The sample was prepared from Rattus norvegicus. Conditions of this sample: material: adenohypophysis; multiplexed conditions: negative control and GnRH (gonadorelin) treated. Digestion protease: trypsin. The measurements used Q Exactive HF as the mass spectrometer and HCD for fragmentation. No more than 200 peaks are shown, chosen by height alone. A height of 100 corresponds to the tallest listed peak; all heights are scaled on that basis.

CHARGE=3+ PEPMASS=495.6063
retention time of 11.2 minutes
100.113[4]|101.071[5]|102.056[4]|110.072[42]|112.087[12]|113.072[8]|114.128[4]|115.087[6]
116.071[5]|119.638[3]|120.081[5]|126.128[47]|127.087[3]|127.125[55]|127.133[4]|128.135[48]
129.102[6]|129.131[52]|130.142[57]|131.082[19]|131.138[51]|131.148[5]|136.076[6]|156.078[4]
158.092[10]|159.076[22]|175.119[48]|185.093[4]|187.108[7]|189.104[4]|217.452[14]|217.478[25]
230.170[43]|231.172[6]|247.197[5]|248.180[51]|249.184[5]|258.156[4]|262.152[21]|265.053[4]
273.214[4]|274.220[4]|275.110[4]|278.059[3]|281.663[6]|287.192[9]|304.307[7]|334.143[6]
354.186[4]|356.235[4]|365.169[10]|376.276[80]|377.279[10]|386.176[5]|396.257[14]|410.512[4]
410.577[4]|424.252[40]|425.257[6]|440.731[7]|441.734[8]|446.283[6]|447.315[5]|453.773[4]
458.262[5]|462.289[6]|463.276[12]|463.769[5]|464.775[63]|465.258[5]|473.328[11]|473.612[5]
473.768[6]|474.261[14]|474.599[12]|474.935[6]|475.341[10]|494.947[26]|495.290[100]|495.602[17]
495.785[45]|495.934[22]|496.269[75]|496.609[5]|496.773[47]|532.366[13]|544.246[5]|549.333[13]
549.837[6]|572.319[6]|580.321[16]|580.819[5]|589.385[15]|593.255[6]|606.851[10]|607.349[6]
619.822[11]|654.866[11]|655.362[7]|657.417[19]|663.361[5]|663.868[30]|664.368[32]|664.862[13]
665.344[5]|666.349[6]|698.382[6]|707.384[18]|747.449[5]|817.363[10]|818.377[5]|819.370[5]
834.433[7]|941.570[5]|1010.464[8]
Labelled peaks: 376.276 -> y1+ | 130.142 -> reporter | 127.125 -> reporter | 129.131 -> reporter | 131.138 -> reporter | 128.135 -> reporter | 126.128 -> reporter | 230.170 -> intact tag | 664.368 -> y11++ isotope | 663.868 -> y11++ | 495.934 -> parent+++ isotope | 159.076 -> b2+ | 707.384 -> y12++ | 495.602 -> parent+++ | 589.385 -> y4+ | 549.333 -> y9++ | 532.366 -> y3+ | 112.087 -> imm(R-NH3) | 654.866 -> y11-H2O++ | 606.851 -> y10++ | 377.279 -> y1+ isotope | 475.341 -> y2+ | 1010.464 -> b11+ | 655.362 -> y11-H2O++ isotope | 607.349 -> y10++ isotope | 549.837 -> y9++ isotope | 698.382 -> y12-H2O++ | 231.172 -> intact tag isotope | 544.246 -> b5+ | 131.148 -> reporter | 941.570 -> y8+ | 747.449 -> y6+ | 386.176 -> int(NDR) | 127.133 -> reporter
Leading candidate: ASNDRPPGTGGVK(tmt) [0.99]
Mods: a TMT 6/10/11-plex tag on K13
Chemical formula: C59[13C]4H106N19[15N]O21
Calculated mass: 1483.7946 Da
Precursor error: +1.7 ppm
Intensity explained: 41%
Backbone bonds with an ion: 10 of 12
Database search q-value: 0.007
Precursor neutral mass: 1483.797 Da
Order not shown by the fragments: G8-T9